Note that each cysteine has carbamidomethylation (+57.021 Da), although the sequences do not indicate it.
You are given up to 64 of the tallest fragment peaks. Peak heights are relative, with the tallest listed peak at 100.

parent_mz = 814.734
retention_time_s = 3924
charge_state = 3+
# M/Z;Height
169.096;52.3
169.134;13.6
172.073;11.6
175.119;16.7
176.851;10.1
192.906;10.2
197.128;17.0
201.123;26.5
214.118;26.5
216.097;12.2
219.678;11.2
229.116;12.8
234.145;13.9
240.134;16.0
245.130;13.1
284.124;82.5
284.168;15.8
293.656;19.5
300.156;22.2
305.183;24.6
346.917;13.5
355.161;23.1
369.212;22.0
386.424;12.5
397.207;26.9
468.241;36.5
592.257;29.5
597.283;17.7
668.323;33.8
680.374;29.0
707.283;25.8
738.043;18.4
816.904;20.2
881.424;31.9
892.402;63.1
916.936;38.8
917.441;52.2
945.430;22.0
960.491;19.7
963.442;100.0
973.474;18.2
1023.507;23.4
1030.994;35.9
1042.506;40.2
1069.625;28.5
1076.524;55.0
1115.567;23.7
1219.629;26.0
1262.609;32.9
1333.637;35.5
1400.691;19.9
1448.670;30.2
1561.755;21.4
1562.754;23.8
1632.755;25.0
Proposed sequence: AAAPADLAEAIDAWIAGKDDGDASK
Assignment confidence: 99%
Calculated mass: 2441.1710 Da
Cleavages seen: 16 of 24
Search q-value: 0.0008
From protein: Pyruvate:ferredoxin oxidoreductase (nifJ, E6MEU9)
Residues the ladder does not order: P4-A5, A8-E9, G17-K18, D20-D22, S24-K25
Annotation:
  963.442 y10
  284.124 PAD internal
  892.402 y9
  1076.524 y11
  169.096 AP internal
  917.441 b19-17(2+)
  916.936 y18(2+)
  1030.994 y20(2+)
  1333.637 y13
  1262.609 y12
  881.424 b10
  1448.670 y14
  592.257 y6
  397.207 PADL internal
  201.123 DL-28 internal
  214.118 b3
  707.283 y7
  305.183 y3
  1562.754 y15 iso1
  355.161 APAD internal
  300.156 ADL internal
  945.430 y10-18
  1561.755 y15
  816.904 y16(2+)
  973.474 y19(2+)
  240.134 AAP internal
  234.145 y2
  229.116 DL internal

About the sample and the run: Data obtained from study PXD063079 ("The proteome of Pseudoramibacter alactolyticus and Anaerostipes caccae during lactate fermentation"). Species in the dataset: Anaerostipes caccae and Pseudoramibacter alactolyticus. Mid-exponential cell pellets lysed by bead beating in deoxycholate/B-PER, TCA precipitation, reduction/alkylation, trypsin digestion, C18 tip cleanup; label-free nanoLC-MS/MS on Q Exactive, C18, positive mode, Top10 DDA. Digested with trypsin. Instrument = Q Exactive; fragmentation = HCD.